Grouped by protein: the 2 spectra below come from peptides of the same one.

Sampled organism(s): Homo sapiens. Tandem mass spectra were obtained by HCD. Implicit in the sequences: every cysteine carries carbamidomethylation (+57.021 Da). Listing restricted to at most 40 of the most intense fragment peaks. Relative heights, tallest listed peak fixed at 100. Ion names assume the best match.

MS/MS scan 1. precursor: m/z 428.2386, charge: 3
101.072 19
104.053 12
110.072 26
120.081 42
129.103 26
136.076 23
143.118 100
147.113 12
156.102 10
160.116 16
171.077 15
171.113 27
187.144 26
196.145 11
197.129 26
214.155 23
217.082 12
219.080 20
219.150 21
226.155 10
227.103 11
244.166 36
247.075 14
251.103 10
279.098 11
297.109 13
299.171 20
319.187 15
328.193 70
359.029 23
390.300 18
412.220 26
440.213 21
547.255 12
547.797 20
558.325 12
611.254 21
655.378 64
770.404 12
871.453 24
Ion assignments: immonium Q = 101.072; y1-H2O = 129.103; a2 = 143.118; y1 = 147.113; b2 = 171.113; internal TD = 217.082; y2-H2O = 226.155; internal PE = 227.103; y2 = 244.166; b3 = 299.171; y6-H2O++ = 319.187; y6++ = 328.193; internal PEGK = 412.220; y10-H2O++ = 547.797; y5 = 558.325; y6 = 655.378; y7 = 770.404; y8 = 871.453
Top candidate: AVQITDPEGKPK [0.99]

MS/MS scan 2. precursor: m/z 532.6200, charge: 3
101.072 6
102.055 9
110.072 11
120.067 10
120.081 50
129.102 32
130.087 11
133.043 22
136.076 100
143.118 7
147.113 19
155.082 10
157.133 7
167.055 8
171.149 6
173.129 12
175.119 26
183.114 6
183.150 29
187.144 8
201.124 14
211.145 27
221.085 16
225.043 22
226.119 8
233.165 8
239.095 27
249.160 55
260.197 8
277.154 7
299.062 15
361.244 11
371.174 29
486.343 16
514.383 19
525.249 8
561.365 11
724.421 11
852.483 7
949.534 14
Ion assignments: y1-H2O = 129.102; y1-NH3 = 130.087; immonium C(cam) = 133.043; immonium Y = 136.076; y1 = 147.113; internal PGA = 226.119; a2 = 249.160; y2 = 260.197; b2 = 277.154; y3 = 361.244; internal PLC = 371.174; internal PLCPG = 525.249; y5 = 561.365; y6 = 724.421; y8 = 852.483; y9 = 949.534
Top candidate: YIPLCPGAYTVTIK [0.99]

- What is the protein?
  Filamin-A (FLNA, P21333).